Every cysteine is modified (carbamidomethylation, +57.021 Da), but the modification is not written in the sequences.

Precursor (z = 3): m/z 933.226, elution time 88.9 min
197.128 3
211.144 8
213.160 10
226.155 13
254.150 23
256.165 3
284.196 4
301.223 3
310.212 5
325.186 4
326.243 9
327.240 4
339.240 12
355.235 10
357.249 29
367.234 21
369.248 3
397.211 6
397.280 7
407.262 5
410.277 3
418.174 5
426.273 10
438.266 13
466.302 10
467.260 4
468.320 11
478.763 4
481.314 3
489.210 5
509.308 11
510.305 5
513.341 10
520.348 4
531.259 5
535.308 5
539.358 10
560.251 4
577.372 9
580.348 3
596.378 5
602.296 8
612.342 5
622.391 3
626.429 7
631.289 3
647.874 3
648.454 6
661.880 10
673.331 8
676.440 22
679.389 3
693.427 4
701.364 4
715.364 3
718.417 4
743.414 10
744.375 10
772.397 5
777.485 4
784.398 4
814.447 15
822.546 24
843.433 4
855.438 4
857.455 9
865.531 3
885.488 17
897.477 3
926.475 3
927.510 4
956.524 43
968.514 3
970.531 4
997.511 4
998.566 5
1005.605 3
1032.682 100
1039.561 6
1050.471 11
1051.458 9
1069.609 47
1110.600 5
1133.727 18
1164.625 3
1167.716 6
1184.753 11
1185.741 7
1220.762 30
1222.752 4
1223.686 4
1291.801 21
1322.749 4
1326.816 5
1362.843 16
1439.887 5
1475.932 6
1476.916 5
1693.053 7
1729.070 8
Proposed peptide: VIIAAAGM(ox)AAALPGVIAASTPLPVIGVPIK, 99%
Modifications: oxidation on M8 | Monoisotopic mass: 2796.6551 Da | Share of listed intensity explained: 63% | Cleavages seen: 22 of 29 | Protein match: N5-carboxyaminoimidazole ribonucleotide mutase (purE, D8DXG5) | Location: 60-89 | Organism: Segatella baroniae
Peak labels: 197.128 = internal PV, 211.144 = internal LP, 213.160 = b2, 254.150 = internal PGV, 256.165 = internal IAA, 284.196 = internal VIA, 310.212 = internal LPV, 326.243 = b3, 339.240 = y3-H2O, 355.235 = internal VIAA, 357.249 = y3, 367.234 = internal LPGV, 369.248 = internal IIAA, 397.280 = b4, 466.302 = internal PVIGV, 468.320 = b5, 509.308 = internal PGVIAA, 513.341 = y5, 520.348 = internal PLPVI, 539.358 = b6, 577.372 = internal PLPVIG, 596.378 = b7, 626.429 = y6, 743.414 = b8, 814.447 = b9, 822.546 = y8, 885.488 = b10, 956.524 = b11, 1005.605 = b12-CH4SO, 1032.682 = y10, 1069.609 = b12, 1133.727 = y11, 1220.762 = y12, 1223.686 = b14, 1291.801 = y13, 1322.749 = b15, 1362.843 = y14, 1475.932 = y15, 1729.070 = y18

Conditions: Source species: Segatella baroniae B14. Sample details: strain: B14; material: cells; medium: M2-B. Digestion was done with trypsin. The peptide ions were fragmented by HCD; the mass spectrometer was Q Exactive HF.